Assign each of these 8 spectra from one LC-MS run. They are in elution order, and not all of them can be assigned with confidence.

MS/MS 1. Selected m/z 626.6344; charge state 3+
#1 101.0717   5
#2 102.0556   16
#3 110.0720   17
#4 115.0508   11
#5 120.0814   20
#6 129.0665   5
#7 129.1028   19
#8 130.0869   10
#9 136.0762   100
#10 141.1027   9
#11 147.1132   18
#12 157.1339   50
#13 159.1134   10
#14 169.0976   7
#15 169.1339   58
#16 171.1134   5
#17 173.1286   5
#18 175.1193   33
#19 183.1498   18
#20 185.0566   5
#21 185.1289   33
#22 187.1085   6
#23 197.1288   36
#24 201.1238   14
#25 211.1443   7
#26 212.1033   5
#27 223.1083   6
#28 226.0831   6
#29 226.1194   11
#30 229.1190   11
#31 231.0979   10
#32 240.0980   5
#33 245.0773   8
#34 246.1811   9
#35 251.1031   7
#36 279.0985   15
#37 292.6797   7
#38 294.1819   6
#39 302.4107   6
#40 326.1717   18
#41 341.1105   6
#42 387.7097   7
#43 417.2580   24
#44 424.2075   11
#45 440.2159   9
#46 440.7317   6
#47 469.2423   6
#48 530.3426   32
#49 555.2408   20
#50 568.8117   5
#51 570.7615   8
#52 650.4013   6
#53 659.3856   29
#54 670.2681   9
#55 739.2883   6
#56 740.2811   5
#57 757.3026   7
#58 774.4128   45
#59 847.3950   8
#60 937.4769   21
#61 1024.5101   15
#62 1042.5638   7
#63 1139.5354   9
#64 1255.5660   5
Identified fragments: 175.1193 (y1 +R), 417.2580 (y2 +K(+114.04)), 530.3426 (y3 +L), 659.3856 (y4 +E), 774.4128 (y5 +D), 387.7097 (y5²⁺), 937.4769 (y6 +Y), 469.2423 (y6²⁺), 1024.5101 (y7 +S), 1139.5354 (y8 +N(+0.98)), 847.3950 (y13²⁺), 185.1289 (b2 +IA), 157.1339 (a2), 141.1027 (int(AP-CO)), 169.0976 (int(AP)), 169.1339 (int(PV-CO)), 197.1288 (int(PV)), 201.1238 (int(VE-CO)), 223.1083 (int(SY-CO)), 229.1190 (int(VE)), 245.0773 (int(DE)), 251.1031 (int(SY)), 279.0985 (int(YD)), 326.1717 (int(PVE)), 440.2159 (int(PVEN)), 555.2408 (int(PVEND)), 670.2681 (int(PVENDN(+0.98))), 102.0556 (imm(E)), 136.0762 (imm(Y))
Match: IAPVENDN(+0.98)SYDELK(+114.04)R
Confidence: 0.80
Alternatives: IAPVEN(+0.98)DNSYDELK(+114.04)R (prob. 0.10)

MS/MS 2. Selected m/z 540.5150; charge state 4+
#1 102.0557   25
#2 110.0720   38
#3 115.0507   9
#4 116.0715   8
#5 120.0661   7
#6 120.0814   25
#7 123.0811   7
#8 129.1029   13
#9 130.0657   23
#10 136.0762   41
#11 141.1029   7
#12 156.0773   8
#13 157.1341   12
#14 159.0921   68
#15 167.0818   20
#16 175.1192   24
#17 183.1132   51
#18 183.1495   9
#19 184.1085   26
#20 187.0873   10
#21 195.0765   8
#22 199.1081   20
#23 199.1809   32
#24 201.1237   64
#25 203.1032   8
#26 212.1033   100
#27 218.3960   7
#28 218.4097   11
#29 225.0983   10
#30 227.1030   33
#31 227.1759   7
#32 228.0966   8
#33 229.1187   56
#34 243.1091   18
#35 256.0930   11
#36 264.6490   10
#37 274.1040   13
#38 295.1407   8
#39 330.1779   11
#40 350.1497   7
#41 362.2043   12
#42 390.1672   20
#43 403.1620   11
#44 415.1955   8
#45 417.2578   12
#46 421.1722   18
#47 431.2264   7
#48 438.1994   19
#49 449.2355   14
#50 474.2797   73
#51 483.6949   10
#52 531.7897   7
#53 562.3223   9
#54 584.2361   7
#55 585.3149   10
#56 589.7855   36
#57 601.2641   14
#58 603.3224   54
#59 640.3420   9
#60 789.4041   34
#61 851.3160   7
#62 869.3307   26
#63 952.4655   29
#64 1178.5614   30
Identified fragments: 243.1091 (y2 +HS), 640.3420 (y6), 869.3307 (b8), 483.6949 (b9²⁺ +P), 225.0983 (y2-H2O), 531.7897 (y9-H2O²⁺), 851.3160 (b8-H2O), 203.1032 (a2), 102.0557 (imm(E)), 110.0720 (imm(H))
Match: TEDHEEAGPLPTK(+114.04)VNLAHS
Confidence: 0.60
Alternatives: none found

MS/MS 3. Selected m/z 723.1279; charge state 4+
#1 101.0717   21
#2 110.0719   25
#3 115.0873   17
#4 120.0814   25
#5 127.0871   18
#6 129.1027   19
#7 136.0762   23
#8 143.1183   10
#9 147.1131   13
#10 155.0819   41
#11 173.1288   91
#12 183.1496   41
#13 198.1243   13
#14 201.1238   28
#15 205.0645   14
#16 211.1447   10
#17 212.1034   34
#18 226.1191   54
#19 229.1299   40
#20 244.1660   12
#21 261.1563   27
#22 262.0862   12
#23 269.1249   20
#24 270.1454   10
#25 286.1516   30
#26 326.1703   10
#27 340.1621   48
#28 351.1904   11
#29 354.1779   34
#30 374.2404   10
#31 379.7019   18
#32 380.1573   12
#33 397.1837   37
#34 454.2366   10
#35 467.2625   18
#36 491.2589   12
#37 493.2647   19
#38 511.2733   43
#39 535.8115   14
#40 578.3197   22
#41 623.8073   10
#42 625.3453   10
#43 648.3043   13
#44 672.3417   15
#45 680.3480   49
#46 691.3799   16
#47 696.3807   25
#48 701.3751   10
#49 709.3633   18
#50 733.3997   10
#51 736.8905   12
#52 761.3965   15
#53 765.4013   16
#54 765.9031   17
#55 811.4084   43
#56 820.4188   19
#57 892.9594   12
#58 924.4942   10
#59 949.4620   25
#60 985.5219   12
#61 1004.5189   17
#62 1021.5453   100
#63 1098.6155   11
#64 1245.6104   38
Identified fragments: 147.1131 (y1 +K), 261.1563 (y2 +N), 374.2404 (y3 +L), 625.3453 (y5 +NH), 696.3807 (y6 +A), 811.4084 (y7 +D), 924.4942 (y8 +I), 1021.5453 (y9 +P), 511.2733 (y9²⁺), 454.2366 (y13³⁺), 709.3633 (y14²⁺ +G), 765.9031 (y15²⁺ +L), 226.1191 (b2 +PQ), 354.1779 (b3 +Q), 467.2625 (b4 +L), 701.3751 (b6 +PH), 351.1904 (b6²⁺), 379.7019 (b7²⁺ +G), 985.5219 (b10 +LGG), 493.2647 (b10²⁺), 1098.6155 (b11 +I), 578.3197 (b12²⁺ +G), 680.3480 (b14²⁺ +M(+15.99)G), 736.8905 (b15²⁺ +L), 765.4013 (b16²⁺ +G), 129.1027 (y1-H2O), 1004.5189 (y9-NH3), 672.3417 (y13-NH3²⁺), 198.1243 (a2), 127.0871 (int(GP-CO)), 155.0819 (int(GP)), 183.1496 (int(LP-CO)), 205.0645 (int(GM(+15.99))), 211.1447 (int(LP)), 212.1034 (int(GPG)), 262.0862 (int(GM(+15.99)G)), 269.1249 (int(GPGG)), 326.1703 (int(PID)), 340.1621 (int(PGGQ)), 101.0717 (imm(Q)), 110.0719 (imm(H))
Match: PQQLPHGLGGIGM(+15.99)GLGPGGQPIDANHLNK
Confidence: 0.99
Alternatives: none found

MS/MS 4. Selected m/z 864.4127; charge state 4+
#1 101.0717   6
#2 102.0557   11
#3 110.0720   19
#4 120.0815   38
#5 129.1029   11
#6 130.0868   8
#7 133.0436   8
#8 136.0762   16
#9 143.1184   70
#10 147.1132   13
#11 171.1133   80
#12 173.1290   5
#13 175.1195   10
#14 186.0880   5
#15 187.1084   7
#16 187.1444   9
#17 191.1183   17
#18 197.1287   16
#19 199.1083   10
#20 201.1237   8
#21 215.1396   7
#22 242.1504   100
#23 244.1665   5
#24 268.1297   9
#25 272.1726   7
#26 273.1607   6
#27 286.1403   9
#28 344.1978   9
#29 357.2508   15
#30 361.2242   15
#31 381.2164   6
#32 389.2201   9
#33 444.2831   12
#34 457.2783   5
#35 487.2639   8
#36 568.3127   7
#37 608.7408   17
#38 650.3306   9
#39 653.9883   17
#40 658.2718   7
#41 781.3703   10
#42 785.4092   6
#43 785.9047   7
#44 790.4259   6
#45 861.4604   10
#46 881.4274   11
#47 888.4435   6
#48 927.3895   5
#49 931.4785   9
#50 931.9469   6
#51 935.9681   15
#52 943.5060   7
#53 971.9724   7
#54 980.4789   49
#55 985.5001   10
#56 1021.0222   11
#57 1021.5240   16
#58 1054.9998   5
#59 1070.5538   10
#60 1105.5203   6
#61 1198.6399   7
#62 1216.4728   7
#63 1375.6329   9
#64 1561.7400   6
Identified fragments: 175.1195 (y1 +R), 272.1726 (y2 +P), 487.2639 (y4 +NT), 790.4259 (y6 +W(+3.99)I), 861.4604 (y7 +A), 1198.6399 (y10 +SHL), 785.4092 (y13²⁺ +SHF), 935.9681 (y16²⁺ +SVD), 985.5001 (y17²⁺ +V), 1021.0222 (y18²⁺ +A), 1070.5538 (y19²⁺ +V), 881.4274 (y23³⁺), 186.0880 (b2 +AN), 1216.4728 (b10), 608.7408 (b10²⁺), 658.2718 (b11²⁺ +V), 1561.7400 (y27-H2O²⁺), 102.0557 (imm(E)), 110.0720 (imm(H)), 120.0815 (imm(F)), 133.0436 (imm(C(cam))), 785.9047 (y13²⁺ 13C), 1021.5240 (y18²⁺ 13C)
Match: ANEFHDVNC(+57.02)EVVAVSVDSHFSHLAW(+3.99)INTPR
Confidence: 0.85
Alternatives: none found

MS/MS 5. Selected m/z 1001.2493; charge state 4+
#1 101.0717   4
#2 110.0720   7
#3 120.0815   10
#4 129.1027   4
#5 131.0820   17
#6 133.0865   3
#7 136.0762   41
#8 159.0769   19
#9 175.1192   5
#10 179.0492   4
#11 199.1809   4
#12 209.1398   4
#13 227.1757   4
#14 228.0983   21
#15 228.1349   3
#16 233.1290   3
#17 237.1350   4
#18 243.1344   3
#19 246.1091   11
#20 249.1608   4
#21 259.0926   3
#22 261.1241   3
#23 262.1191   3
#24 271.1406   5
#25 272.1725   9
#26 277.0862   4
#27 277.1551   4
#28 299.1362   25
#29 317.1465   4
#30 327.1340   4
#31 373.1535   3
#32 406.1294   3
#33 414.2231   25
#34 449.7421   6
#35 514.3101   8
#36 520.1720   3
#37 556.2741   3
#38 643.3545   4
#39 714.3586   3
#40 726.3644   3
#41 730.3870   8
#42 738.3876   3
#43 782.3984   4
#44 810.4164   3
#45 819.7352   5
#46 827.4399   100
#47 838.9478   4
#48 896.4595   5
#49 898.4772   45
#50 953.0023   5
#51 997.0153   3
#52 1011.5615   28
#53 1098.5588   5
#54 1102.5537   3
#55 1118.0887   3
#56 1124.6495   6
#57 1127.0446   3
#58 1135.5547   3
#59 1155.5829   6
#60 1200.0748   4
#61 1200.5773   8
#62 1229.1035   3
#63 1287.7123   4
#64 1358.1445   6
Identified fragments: 175.1192 (y1 +R), 272.1725 (y2 +P), 514.3101 (y3 +K(+114.04)), 643.3545 (y4 +E), 730.3870 (y5 +S), 827.4399 (y6 +P), 414.2231 (y6²⁺), 898.4772 (y7 +A), 449.7421 (y7²⁺), 1011.5615 (y8 +L), 1124.6495 (y9 +L), 1287.7123 (y10 +Y), 159.0769 (b2 +SA), 246.1091 (b3 +S), 317.1465 (b4 +A), 1155.5829 (b11), 782.3984 (b15²⁺), 838.9478 (b16²⁺ +L), 896.4595 (b17²⁺ +N(+0.98)), 953.0023 (b18²⁺ +L), 1098.5588 (b21²⁺ +SGF), 1229.1035 (b23²⁺ +NM(+15.99)), 819.7352 (b23³⁺), 1358.1445 (b25²⁺ +EE), 810.4164 (y6-NH3), 228.0983 (b3-H2O), 299.1362 (b4-H2O), 131.0820 (a2), 199.1809 (int(LL-CO)), 227.1757 (int(LL)), 233.1290 (int(PY-CO)), 249.1608 (int(YL-CO)), 259.0926 (int(EE)), 261.1241 (int(PY)), 262.1191 (int(FN)), 277.0862 (int(M(+15.99)E)), 277.1551 (int(YL)), 406.1294 (int(M(+15.99)EE)), 520.1720 (int(NM(+15.99)EE)), 556.2741 (int(PSEK(+114.04))), 726.3644 (int(PYLTNH)), 110.0720 (imm(H)), 120.0815 (imm(F)), 136.0762 (imm(Y))
Match: SASAPYLTNHLGHTLLN(+0.98)LSGFNM(+15.99)EEYLLAPSEK(+114.04)PR
Confidence: 0.85
Alternatives: SASAPYLTN(+0.98)HLGHTLLNLSGFNM(+15.99)EEYLLAPSEK(+114.04)PR (prob. 0.05)

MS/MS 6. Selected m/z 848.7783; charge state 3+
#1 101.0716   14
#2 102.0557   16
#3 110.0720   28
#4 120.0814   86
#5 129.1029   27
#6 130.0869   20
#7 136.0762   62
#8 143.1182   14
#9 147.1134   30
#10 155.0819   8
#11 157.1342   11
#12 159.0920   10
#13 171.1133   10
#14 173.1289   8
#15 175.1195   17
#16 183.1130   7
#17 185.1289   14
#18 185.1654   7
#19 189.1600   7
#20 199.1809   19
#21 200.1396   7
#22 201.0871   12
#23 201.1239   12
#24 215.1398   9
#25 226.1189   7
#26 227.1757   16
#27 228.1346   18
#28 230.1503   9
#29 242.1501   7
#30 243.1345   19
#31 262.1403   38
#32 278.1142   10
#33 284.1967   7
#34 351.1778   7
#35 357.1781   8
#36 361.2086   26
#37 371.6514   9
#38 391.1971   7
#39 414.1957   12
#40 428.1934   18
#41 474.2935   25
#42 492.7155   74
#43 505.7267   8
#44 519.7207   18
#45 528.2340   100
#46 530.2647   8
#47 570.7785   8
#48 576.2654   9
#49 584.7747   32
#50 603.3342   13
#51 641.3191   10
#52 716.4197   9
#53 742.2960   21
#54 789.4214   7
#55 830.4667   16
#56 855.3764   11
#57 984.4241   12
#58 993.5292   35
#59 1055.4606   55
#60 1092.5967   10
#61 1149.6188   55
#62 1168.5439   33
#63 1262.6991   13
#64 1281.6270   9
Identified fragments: 147.1134 (y1 +K), 262.1403 (y2 +D), 361.2086 (y3 +V), 474.2935 (y4 +I), 603.3342 (y5 +E), 716.4197 (y6 +L), 830.4667 (y7 +N), 993.5292 (y8 +Y), 1092.5967 (y9 +V), 1149.6188 (y10 +G), 1262.6991 (y11 +L), 351.1778 (b3 +NVH), 742.2960 (b7), 371.6514 (b7²⁺), 855.3764 (b8 +I), 428.1934 (b8²⁺), 984.4241 (b9 +E), 492.7155 (b9²⁺), 1055.4606 (b10 +A), 528.2340 (b10²⁺), 1168.5439 (b11 +L), 584.7747 (b11²⁺), 1281.6270 (b12 +L), 641.3191 (b12²⁺), 129.1029 (y1-H2O), 130.0869 (y1-NH3), 519.7207 (b10-NH3²⁺), 576.2654 (b11-NH3²⁺), 143.1182 (int(LG-CO)), 157.1342 (int(AL-CO)), 171.1133 (int(LG)), 185.1289 (int(AL)), 199.1809 (int(LL-CO)), 200.1396 (int(NL-CO)), 201.0871 (int(EA)), 215.1398 (int(IE-CO)), 227.1757 (int(LL)), 228.1346 (int(NL)), 243.1345 (int(IE)), 278.1142 (int(YN)), 284.1967 (int(LLG)), 357.1781 (int(NLE)), 391.1971 (int(YNL)), 102.0557 (imm(E)), 110.0720 (imm(H)), 136.0762 (imm(Y))
Match: NVHSSGC(+57.02)IEALLLGVYNLEIVDK via the M+1 peak
Confidence: 0.99
Alternatives: none found

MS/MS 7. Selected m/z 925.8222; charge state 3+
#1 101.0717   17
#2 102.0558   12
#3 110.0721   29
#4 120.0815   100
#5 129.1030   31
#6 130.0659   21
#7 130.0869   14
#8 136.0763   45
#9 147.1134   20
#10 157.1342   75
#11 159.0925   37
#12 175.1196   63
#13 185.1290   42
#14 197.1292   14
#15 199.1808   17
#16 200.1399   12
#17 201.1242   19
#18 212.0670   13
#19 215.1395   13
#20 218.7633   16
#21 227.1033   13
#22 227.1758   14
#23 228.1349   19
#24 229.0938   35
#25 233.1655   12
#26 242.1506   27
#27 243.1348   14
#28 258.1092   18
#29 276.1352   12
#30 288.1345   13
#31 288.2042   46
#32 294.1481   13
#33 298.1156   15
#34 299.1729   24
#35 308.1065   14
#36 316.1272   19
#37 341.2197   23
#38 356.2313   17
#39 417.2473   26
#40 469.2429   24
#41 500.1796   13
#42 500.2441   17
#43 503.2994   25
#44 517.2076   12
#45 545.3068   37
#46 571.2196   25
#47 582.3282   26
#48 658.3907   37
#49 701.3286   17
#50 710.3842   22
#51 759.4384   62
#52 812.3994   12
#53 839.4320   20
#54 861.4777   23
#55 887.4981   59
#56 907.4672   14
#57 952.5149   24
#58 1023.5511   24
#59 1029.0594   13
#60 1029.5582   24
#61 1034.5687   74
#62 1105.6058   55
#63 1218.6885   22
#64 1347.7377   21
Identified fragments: 175.1196 (y1 +R), 288.2042 (y2 +I), 417.2473 (y3 +E), 545.3068 (y4 +Q), 658.3907 (y5 +I), 759.4384 (y6 +T), 887.4981 (y7 +Q), 1034.5687 (y8 +F), 1105.6058 (y9 +A), 1218.6885 (y10 +L), 1347.7377 (y11 +E), 1029.0594 (y16²⁺), 185.1290 (b2 +AI), 299.1729 (b3 +N), 500.2441 (b5 +NS), 701.3286 (b7-NH3), 157.1342 (a2), 197.1292 (int(TI-H2O)), 200.1399 (int(IN-CO)), 215.1395 (int(TI)), 227.1033 (int(PE)), 228.1349 (int(IN)), 229.0938 (int(NN)), 242.1506 (int(LQ)), 243.1348 (int(EL)), 258.1092 (int(QE)), 276.1352 (int(FQ)), 298.1156 (int(NNS-H2O)), 316.1272 (int(NNS)), 356.2313 (int(K(+114.04)L)), 469.2429 (int(PEK(+114.04))), 582.3282 (int(PEK(+114.04)L)), 710.3842 (int(PEK(+114.04)LQ)), 839.4320 (int(PEK(+114.04)LQE)), 101.0717 (imm(Q)), 102.0558 (imm(E)), 120.0815 (imm(F)), 1029.5582 (y16²⁺ 13C)
Match: AINNSFAPEK(+114.04)LQELAFQTIQEIR via the M+1 peak
Confidence: 0.98
Alternatives: none found

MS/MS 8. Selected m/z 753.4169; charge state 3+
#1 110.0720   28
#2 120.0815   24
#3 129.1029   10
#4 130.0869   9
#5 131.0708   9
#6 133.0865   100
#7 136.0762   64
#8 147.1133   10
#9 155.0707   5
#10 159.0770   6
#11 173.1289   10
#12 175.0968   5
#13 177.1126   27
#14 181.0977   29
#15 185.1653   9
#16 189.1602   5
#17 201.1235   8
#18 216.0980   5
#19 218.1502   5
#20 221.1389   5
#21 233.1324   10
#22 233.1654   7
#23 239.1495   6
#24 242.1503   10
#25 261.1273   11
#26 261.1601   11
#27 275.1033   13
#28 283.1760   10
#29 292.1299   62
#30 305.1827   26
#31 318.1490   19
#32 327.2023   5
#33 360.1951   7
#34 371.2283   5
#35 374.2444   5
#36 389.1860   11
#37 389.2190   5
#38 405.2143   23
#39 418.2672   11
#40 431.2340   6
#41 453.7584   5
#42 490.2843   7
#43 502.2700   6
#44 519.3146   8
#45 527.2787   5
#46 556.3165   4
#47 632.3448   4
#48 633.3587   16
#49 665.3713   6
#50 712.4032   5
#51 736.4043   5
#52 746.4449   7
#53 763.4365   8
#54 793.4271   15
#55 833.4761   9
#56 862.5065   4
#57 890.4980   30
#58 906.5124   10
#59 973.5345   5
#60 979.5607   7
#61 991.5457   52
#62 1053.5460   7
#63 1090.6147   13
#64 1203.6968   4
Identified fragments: 147.1133 (y1 +K), 218.1502 (y2 +A), 305.1827 (y3 +S), 418.2672 (y4 +L), 519.3146 (y5 +T), 633.3587 (y6 +N), 746.4449 (y7 +I), 833.4761 (y8 +S), 890.4980 (y9 +G), 991.5457 (y10 +T), 1090.6147 (y11 +V), 1203.6968 (y12 +L), 292.1299 (b2 +YQ), 405.2143 (b3 +L), 665.3713 (b5 +FL), 736.4043 (b6 +A), 793.4271 (b7 +G), 906.5124 (b8 +L), 1053.5460 (b9 +M(+15.99)), 129.1029 (y1-H2O), 130.0869 (y1-NH3), 201.1235 (y2-NH3), 973.5345 (y10-H2O), 275.1033 (b2-NH3), 159.0770 (int(TG)), 216.0980 (int(NT)), 233.1324 (int(LM(+15.99)-CO)), 233.1654 (int(LF-CO)), 242.1503 (int(QL)), 261.1273 (int(LM(+15.99))), 261.1601 (int(LF)), 318.1490 (int(GLM(+15.99))), 360.1951 (int(M(+15.99)LV)), 371.2283 (int(LVTG)), 374.2444 (int(LFL)), 389.1860 (int(AGLM(+15.99))), 389.2190 (int(QLF)), 431.2340 (int(GLM(+15.99)L)), 120.0815 (imm(F)), 136.0762 (imm(Y))
Match: YQLFLAGLM(+15.99)LVTGSINTLSAK via the M+2 peak
Confidence: 0.99
Alternatives: none found

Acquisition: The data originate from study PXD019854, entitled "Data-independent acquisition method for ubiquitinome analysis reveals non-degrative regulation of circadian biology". The sample was prepared from Homo sapiens. Lysis in SDC buffer, reduction/alkylation, trypsin/LysC digestion; basic reversed-phase fractionation into 96 fractions concatenated into pools; K-ε-GG antibody diGly enrichment; nanoLC (50 cm C18) on Q Exactive HF-X, DDA Top12 HCD for library. Conditions of this sample: strain: U2OS; material: cells; treatment: MG132 (proteasome inhibitor); dose: 10 µM; time: 4 h; medium: DMEM with 10% fetal bovine serum; extract: diGly (K-ε-GG) antibody enrichment; fraction: pool P1. The peptides come from proteins digested with trypsin. The peptide ions were fragmented by HCD.